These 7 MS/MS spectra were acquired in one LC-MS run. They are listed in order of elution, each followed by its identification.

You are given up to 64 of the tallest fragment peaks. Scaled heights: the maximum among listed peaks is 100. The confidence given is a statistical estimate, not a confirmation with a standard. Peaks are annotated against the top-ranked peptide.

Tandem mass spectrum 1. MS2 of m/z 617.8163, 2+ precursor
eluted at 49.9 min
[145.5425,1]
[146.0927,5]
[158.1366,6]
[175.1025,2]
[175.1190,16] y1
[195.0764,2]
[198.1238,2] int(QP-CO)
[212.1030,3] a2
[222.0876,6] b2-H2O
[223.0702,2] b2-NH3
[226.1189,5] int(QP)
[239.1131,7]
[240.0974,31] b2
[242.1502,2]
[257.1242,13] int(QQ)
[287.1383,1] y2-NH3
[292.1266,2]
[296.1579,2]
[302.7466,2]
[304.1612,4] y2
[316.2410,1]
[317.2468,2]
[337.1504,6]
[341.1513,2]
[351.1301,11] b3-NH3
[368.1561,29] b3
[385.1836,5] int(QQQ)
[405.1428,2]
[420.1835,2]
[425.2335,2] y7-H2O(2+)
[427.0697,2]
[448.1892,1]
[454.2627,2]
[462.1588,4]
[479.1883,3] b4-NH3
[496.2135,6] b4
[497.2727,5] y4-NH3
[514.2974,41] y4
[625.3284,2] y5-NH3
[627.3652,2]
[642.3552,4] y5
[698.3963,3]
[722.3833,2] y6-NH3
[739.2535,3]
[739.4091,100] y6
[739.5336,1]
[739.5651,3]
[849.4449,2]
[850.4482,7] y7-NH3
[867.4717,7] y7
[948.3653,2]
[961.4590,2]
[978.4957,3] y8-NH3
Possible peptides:
  [-17.0265]-QQQQPQPLER | very strong, 99%
Theoretical neutral mass: 1233.6102 Da | Error: +6.4 ppm | Taxon: Chlamydomonas reinhardtii | Observed mass: 1233.618 Da

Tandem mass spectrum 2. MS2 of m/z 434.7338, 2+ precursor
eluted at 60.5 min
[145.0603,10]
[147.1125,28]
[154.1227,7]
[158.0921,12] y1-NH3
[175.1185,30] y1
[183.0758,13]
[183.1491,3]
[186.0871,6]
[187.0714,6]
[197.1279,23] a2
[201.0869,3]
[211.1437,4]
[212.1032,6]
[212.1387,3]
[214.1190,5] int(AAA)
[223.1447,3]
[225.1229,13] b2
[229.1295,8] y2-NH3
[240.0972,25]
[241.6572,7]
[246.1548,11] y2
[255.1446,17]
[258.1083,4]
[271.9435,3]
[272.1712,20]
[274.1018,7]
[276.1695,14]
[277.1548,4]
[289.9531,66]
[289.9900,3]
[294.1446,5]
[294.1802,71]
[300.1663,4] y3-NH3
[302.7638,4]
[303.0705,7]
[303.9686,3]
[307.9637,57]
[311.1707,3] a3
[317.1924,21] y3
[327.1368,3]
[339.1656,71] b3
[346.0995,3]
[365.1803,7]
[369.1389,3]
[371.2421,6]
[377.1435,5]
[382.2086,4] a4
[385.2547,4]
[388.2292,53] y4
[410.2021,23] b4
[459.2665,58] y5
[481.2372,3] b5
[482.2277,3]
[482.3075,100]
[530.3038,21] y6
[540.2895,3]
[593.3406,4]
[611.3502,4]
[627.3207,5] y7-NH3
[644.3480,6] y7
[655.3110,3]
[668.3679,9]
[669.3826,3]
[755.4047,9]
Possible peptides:
  [-17.0265]-QLNAAAAAR | very strong, 99%
Theoretical neutral mass: 867.4563 Da | Error: -3.7 ppm | Observed mass: 867.453 Da

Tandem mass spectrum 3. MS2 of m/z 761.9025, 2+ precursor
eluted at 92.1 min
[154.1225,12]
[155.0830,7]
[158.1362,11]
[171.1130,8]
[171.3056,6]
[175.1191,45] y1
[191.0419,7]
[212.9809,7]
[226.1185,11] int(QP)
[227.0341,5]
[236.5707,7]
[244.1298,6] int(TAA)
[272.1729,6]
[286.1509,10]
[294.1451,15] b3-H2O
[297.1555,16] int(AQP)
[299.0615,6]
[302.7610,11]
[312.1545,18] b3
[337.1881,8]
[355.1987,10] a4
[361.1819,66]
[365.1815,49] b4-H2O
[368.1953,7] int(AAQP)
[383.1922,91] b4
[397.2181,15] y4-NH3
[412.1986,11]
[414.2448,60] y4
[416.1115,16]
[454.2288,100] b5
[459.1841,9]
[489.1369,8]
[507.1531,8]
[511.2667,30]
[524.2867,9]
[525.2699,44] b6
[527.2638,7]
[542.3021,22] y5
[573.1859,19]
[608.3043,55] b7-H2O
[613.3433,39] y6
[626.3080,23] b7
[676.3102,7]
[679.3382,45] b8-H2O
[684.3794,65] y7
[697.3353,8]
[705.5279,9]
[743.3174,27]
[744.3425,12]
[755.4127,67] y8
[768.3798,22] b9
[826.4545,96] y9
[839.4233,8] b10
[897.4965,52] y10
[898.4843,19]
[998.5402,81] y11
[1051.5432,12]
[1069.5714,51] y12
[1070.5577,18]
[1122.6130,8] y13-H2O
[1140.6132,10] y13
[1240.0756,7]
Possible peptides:
  [-17.0265]-QVTAAATAAAAAQPAAR | very strong, 99%
Theoretical neutral mass: 1521.7900 Da | Error: +0.3 ppm | Taxon: Chlamydomonas reinhardtii | Observed mass: 1521.790 Da

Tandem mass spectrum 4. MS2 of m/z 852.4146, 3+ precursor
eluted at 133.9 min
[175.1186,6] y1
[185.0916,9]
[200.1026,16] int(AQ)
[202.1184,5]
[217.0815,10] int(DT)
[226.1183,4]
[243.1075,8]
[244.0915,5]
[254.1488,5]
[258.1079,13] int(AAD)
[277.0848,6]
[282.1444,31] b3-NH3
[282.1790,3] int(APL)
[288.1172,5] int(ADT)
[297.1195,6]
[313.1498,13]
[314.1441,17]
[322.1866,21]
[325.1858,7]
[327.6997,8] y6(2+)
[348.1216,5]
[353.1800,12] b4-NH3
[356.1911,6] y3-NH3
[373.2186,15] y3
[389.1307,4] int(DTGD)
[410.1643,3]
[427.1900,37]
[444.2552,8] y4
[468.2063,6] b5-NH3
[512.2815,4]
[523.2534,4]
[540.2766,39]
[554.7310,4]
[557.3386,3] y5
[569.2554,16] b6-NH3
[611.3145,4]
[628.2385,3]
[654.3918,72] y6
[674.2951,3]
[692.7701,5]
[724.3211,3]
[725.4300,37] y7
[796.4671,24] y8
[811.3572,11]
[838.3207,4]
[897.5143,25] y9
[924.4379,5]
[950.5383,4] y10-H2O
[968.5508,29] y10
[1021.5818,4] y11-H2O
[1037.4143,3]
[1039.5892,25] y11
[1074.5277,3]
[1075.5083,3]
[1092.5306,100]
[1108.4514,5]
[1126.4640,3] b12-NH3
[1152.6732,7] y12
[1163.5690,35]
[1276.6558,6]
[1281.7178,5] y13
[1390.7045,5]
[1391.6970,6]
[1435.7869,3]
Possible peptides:
  QVAADTGDDAQAMELAATAAPLAPTR | strong, 90%
Theoretical neutral mass: 2554.2333 Da | Error: -4.4 ppm | Taxon: Chlamydomonas reinhardtii | Observed mass: 2554.222 Da

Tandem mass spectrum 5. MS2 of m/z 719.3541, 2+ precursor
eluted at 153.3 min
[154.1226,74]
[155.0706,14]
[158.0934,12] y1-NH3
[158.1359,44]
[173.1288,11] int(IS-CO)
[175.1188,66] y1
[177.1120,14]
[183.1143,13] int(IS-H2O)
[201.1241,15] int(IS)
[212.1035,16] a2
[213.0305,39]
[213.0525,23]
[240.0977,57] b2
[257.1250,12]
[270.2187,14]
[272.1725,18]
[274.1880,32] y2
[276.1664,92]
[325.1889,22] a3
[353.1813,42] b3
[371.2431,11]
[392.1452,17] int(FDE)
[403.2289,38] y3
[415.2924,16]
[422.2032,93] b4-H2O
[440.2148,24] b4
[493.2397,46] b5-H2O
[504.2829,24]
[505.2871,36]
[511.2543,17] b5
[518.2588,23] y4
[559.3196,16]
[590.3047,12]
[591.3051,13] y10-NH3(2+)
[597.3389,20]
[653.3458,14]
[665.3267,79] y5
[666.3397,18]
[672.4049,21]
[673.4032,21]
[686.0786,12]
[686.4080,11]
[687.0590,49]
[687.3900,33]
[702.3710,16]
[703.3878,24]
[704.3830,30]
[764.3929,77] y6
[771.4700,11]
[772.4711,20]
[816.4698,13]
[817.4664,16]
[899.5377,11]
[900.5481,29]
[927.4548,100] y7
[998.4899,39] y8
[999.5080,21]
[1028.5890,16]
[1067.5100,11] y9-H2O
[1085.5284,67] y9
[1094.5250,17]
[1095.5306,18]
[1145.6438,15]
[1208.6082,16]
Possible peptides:
  [-17.0265]-QQISAYVFDEVR | very strong, 99%
Theoretical neutral mass: 1436.6936 Da | Error: +0.0 ppm | Taxon: Chlamydomonas reinhardtii | Observed mass: 1436.694 Da

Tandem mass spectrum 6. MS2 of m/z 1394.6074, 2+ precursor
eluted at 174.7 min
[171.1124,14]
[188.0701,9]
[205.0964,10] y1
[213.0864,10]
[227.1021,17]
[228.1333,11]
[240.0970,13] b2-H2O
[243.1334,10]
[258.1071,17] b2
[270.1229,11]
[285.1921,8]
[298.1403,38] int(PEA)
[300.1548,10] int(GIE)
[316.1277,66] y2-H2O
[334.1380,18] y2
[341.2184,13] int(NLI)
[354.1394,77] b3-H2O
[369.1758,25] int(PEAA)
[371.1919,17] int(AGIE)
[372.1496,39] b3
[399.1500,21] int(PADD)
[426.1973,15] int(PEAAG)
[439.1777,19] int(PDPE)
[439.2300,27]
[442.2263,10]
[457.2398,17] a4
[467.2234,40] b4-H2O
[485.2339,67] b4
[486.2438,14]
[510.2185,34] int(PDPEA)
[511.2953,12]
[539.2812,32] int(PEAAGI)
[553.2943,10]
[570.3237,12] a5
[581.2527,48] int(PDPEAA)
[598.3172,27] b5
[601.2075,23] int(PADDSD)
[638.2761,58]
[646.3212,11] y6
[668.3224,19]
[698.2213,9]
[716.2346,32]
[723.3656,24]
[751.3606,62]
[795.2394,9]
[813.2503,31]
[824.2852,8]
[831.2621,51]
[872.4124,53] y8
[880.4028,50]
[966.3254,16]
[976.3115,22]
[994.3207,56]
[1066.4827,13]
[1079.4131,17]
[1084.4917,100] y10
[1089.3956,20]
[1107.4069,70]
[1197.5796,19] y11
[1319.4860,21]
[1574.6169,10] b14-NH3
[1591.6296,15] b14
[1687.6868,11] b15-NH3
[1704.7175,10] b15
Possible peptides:
  EQNLIPADDSDDDYIPDPEAAGIEW | strong, 90%
Theoretical neutral mass: 2787.2035 Da | Error: -1.2 ppm | Taxon: Chlamydomonas reinhardtii | Observed mass: 2787.200 Da

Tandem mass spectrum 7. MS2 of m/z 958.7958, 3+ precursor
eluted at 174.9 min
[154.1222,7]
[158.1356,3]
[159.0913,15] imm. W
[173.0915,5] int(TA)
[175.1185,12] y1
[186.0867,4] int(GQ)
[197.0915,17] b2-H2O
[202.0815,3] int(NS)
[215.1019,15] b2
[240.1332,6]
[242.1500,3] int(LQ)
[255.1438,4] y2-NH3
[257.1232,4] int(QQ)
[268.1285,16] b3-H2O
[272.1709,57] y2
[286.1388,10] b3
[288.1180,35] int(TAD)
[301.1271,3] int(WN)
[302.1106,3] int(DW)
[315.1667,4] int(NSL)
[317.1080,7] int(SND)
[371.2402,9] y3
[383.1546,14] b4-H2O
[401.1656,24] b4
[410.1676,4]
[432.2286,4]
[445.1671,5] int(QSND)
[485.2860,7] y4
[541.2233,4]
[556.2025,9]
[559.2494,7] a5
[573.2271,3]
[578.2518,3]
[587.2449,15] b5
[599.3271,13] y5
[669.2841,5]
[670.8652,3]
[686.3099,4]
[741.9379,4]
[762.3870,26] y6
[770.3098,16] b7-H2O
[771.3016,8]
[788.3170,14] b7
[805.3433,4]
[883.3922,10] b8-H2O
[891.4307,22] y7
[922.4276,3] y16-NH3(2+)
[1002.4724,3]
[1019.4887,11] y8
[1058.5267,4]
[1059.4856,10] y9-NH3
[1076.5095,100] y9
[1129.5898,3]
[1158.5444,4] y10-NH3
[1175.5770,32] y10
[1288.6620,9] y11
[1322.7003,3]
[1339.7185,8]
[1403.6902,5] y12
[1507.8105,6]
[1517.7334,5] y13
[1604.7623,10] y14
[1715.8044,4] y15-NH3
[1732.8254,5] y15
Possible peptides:
  [+42.0106]-ATADWNSLLQQSNDLVGQEYNNVPR | very strong, 99%
Theoretical neutral mass: 2873.3580 Da | Error: +2.6 ppm | Taxon: Chlamydomonas reinhardtii | Observed mass: 2873.366 Da

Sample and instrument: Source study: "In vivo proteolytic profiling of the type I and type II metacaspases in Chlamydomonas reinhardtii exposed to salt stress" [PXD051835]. The sample is from Chlamydomonas reinhardtii. The study maps in vivo protease substrates of the two metacaspases (type I and type II) of the green alga Chlamydomonas reinhardtii under standard conditions and salt stress. Wild type and each metacaspase mutant were differentially labelled at protein N-termini, mixed 1:1, and N-terminal peptides enriched, giving four mixed samples (two mutants by two conditions). Digested with trypsin. The peptide ions were fragmented by HCD; the mass spectrometer was Q Exactive HF.